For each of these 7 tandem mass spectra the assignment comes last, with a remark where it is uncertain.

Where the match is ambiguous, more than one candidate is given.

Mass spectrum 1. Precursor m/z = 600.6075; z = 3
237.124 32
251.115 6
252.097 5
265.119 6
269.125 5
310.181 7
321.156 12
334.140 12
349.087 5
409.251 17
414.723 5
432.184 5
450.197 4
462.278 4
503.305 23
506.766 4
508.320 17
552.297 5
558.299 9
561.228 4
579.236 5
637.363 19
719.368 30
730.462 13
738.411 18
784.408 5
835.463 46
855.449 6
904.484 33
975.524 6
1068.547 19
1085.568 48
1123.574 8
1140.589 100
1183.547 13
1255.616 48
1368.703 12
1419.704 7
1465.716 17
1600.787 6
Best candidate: TYS(+79.97)IDGPNASRPQSAR
P(correct): 0.85
Other candidates: something else, 0.15
Molecular formula: C71H115N24O29P
Theoretical neutral mass: 1798.7999 Da
Precursor mass error: +0.4 ppm
Bond coverage: 5 of 15
Protein match: Erbin (ERBIN, Q96RT1)
Organism: Homo sapiens
Observed mass: 1798.801 Da
Stretches of unproven order: T1-Y2, G6-R11, P12-R16
Interpreted peaks: 237.124 -> a2, 265.119 -> b2, 269.125 -> int GPN, 334.140 -> b3-H3PO4, 558.299 -> y5, 719.368 -> y14-H3PO4^2, 784.408 -> y7-NH3, 855.449 -> y8-NH3, 1140.589 -> y11, 1255.616 -> y12, 1368.703 -> y13, 1600.787 -> y15-H3PO4

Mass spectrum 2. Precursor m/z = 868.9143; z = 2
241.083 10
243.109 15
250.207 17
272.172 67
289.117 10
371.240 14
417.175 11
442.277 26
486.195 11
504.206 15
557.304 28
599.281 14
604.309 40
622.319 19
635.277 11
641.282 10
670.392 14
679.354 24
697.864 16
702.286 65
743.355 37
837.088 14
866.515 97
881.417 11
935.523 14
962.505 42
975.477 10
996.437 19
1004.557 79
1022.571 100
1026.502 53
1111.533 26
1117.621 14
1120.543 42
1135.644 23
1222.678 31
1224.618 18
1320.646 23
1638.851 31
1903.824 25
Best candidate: SSNQSISS(+79.97)PVLDAVPR
P(correct): 0.95
Molecular formula: C69H118N21O29P
Theoretical neutral mass: 1735.8142 Da
Precursor mass error: -0.1 ppm
Bond coverage: 10 of 15
Protein match: Serine/arginine repetitive matrix protein 2 (SRRM2, Q9UQ35)
Organism: Homo sapiens
Observed mass: 1735.814 Da
Stretches of unproven order: S1-N3, S7-S8, P9-V10, P15-R16
Interpreted peaks: 243.109 -> int NQ, 272.172 -> y2, 289.117 -> b3, 371.240 -> y3, 417.175 -> b4, 442.277 -> y4, 486.195 -> b5-H2O, 504.206 -> b5, 557.304 -> y5, 599.281 -> b6-H2O, 670.392 -> y6, 866.515 -> y8, 935.523 -> y9-H3PO4, 1022.571 -> y10-H3PO4, 1120.543 -> y10, 1135.644 -> y11-H3PO4, 1222.678 -> y12-H3PO4, 1320.646 -> y12

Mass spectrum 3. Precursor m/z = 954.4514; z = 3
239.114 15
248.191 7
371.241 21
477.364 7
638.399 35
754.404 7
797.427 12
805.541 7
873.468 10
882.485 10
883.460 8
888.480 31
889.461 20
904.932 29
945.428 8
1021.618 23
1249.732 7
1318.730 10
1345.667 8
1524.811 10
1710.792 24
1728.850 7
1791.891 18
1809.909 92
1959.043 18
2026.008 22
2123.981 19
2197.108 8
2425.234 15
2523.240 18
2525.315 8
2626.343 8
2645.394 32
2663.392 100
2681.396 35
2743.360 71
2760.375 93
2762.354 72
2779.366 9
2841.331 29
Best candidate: HTVVEHLVSHHS(+79.97)PQRTES(+79.97)PGIPVR selected as M+2
P(correct): 0.25
Other candidates: HTVVEHLVS(+79.97)HHSPQRTES(+79.97)PGIPVR selected as M+2, 0.20; something else, 0.55
The fragments leave the site open.
Observed mass: 2860.332 Da (M+2 peak)
Interpreted peaks, taking the likeliest candidate: 239.114 -> b2, 371.241 -> y3, 638.399 -> y6, 1318.730 -> y12-H3PO4, 1345.667 -> b12-H3PO4, 2123.981 -> b18-H3PO4, 2523.240 -> y22-H3PO4

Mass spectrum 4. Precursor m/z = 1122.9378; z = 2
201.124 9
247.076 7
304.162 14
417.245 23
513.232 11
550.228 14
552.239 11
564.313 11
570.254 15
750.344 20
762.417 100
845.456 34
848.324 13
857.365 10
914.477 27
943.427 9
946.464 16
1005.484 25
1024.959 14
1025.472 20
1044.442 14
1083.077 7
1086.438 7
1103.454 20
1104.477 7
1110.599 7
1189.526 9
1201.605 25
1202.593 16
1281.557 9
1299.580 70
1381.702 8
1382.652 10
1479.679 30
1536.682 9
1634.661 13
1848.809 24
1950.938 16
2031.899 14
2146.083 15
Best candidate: TVDS(+79.97)QGPT(+79.97)PVC(+57.02)T(+79.97)PTFLER
P(correct): 0.85
Other candidates: T(+79.97)VDSQGPT(+79.97)PVC(+57.02)T(+79.97)PTFLER, 0.10
The fragments leave the site open.
Molecular formula: C86H140N23O39P3S
Theoretical neutral mass: 2243.8612 Da
Precursor mass error: -0.1 ppm
Bond coverage: 9 of 17
Protein match: MKI67 FHA domain-interacting nucleolar phosphoprotein (NIFK, Q9BYG3)
Organism: Homo sapiens
Observed mass: 2243.861 Da
Stretches of unproven order: T1-V2, D3-Q5, G6-T8, P9-V10, P13-T14, E17-R18
Interpreted peaks, taking the likeliest candidate: 201.124 -> b2, 304.162 -> y2, 417.245 -> y3, 513.232 -> b5-H3PO4, 564.313 -> y4, 570.254 -> b6-H3PO4, 762.417 -> y6, 845.456 -> y7-H3PO4, 848.324 -> b8-H3PO4, 943.427 -> y7, 1005.484 -> y8-H3PO4, 1044.442 -> b10-H3PO4, 1086.438 -> y8-NH3, 1103.454 -> y8, 1201.605 -> y10-H3PO4, 1281.557 -> y10-H2O, 1299.580 -> y10, 1479.679 -> y12-H3PO4, 1536.682 -> y13-H3PO4, 1634.661 -> y13

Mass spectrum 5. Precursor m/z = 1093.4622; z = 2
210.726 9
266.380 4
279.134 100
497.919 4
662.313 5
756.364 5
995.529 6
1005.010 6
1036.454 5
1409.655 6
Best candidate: LADFGSASM(+15.99)AS(+79.97)PANSFVGTPY
P(correct): 0.35
Other candidates: LADFGSASM(+15.99)ASPANSFVGT(+79.97)PY, 0.10; LADFGSAS(+79.97)M(+15.99)ASPANSFVGTPY, 0.05; LADFGSASM(+15.99)ASPANS(+79.97)FVGTPY, 0.05; something else, 0.45
The fragments leave the site open.
Observed mass: 2184.910 Da
Interpreted peaks, taking the likeliest candidate: 279.134 -> y2, 662.313 -> b7, 1036.454 -> b11-H3PO4

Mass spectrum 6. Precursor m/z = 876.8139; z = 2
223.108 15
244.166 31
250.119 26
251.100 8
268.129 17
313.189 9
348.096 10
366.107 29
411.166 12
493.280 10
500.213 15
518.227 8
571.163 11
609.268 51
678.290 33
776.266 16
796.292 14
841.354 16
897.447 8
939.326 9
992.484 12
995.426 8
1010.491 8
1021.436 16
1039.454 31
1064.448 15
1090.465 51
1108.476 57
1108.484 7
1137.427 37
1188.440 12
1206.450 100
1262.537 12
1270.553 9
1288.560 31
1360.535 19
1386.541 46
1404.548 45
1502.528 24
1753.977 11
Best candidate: YSPTS(+79.97)PTYS(+79.97)PTS(+79.97)PK
P(correct): 0.90
Molecular formula: C68H104N15O33P3
Theoretical neutral mass: 1751.6134 Da
Precursor mass error: -0.1 ppm
Bond coverage: 7 of 13
Protein match: DNA-directed RNA polymerase II subunit RPB1 (POLR2A, P24928)
Organism: Homo sapiens
Observed mass: 1751.613 Da
Stretches of unproven order: Y1-S2, P3-S5, P6-T7, P10-T11, P13-K14
Interpreted peaks: 223.108 -> a2, 244.166 -> y2, 251.100 -> b2, 313.189 -> y3-H3PO4, 348.096 -> int PTS(+79.97)-H2O, 366.107 -> int PTS(+79.97), 411.166 -> y3, 518.227 -> b5-H3PO4, 609.268 -> y5, 678.290 -> y6-H3PO4, 776.266 -> y6, 796.292 -> b7-H2O, 841.354 -> y7-H3PO4, 939.326 -> y7, 1039.454 -> y9-H3PO4, 1137.427 -> y9, 1206.450 -> y10-H3PO4, 1404.548 -> y12-H3PO4, 1502.528 -> y12

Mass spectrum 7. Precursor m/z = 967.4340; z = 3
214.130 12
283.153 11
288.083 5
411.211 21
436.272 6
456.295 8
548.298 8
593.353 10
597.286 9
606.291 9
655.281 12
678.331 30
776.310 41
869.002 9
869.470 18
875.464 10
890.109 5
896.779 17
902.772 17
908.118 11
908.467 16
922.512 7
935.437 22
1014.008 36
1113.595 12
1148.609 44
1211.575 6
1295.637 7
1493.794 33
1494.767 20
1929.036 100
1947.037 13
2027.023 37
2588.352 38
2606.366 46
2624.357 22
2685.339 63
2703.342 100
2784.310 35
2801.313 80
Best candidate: RGS(+79.97)QPST(+79.97)PRLS(+79.97)PTFPESIEHPLAR
P(correct): 0.85
Other candidates: something else, 0.15
Molecular formula: C116H189N36O45P3
Theoretical neutral mass: 2899.2820 Da
Precursor mass error: -0.6 ppm
Bond coverage: 7 of 23
Protein match: RNA-binding E3 ubiquitin-protein ligase MEX3C (MEX3C, Q5U5Q3)
Organism: Homo sapiens
Observed mass: 2899.280 Da
Stretches of unproven order: R1-G2, S3-T7, P8-S11, P12-F14, P15-E16, S17-E19, P21-R24
Interpreted peaks: 214.130 -> b2, 283.153 -> b3-H3PO4, 411.211 -> b4-H3PO4, 456.295 -> y4, 593.353 -> y5, 655.281 -> b11-H3PO4^2, 776.310 -> b7-H3PO4, 922.512 -> y8, 1014.008 -> y17^2, 1148.609 -> y10, 1493.794 -> y13, 1929.036 -> y17-H3PO4, 2027.023 -> y17

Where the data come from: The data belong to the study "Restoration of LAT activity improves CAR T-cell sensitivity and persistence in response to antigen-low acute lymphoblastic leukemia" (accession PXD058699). The sample material stems from Homo sapiens. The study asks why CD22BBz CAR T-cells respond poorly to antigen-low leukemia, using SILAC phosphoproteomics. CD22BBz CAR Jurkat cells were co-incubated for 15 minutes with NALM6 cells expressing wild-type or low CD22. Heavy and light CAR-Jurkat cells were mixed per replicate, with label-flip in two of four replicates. Proteins were subjected to digestion with trypsin. For these measurements the instrument was Q Exactive HF-X. Fragment peaks have been charge-reduced to 1+ wherever their charge could be determined.